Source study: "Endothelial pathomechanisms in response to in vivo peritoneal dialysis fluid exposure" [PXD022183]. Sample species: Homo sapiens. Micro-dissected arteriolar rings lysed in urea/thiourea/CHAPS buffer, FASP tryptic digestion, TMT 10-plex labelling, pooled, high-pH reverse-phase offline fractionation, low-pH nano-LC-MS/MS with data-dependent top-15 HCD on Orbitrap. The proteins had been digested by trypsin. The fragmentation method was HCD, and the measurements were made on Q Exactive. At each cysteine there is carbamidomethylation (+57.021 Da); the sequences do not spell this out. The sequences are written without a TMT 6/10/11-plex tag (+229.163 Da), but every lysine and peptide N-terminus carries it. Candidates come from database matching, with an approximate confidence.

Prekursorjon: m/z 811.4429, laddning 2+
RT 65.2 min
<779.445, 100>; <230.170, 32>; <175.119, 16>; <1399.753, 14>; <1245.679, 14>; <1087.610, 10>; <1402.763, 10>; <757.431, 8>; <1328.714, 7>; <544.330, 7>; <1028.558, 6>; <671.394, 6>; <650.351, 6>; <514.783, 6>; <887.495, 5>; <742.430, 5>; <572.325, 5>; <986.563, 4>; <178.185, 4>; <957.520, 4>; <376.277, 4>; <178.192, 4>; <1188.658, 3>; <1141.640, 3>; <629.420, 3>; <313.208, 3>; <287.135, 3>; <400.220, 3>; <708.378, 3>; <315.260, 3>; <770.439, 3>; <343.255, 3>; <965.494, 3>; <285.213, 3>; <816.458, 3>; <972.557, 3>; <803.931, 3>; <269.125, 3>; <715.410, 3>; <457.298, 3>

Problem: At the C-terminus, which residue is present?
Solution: R, arginine.

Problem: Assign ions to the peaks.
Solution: y1 (175.119); y6 (715.410); y7 (816.458); y8 (887.495); y9 (986.563); y10 (1087.610); y11 (1188.658); y12 (1245.679); y2-NH3 (287.135); y3-NH3 (400.220); b4-CH4SO (572.325); b5-CH4SO (671.394); b6-CH4SO (742.430); b8-CH4SO (957.520); b9-CH4SO (1028.558); b10-CH4SO (1141.640); prec-CH4SO++ (779.445); intact tag (230.170)

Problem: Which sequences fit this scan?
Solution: M[Oxidation]GTTVATNALLER, probability 99%
Probably co-isolated: INSITVDNCK/2 at m/z 811.45, with y1 (376.277); b2 (457.298); b3 (544.330); y3 (650.351); y6 (965.494); b7 (972.557)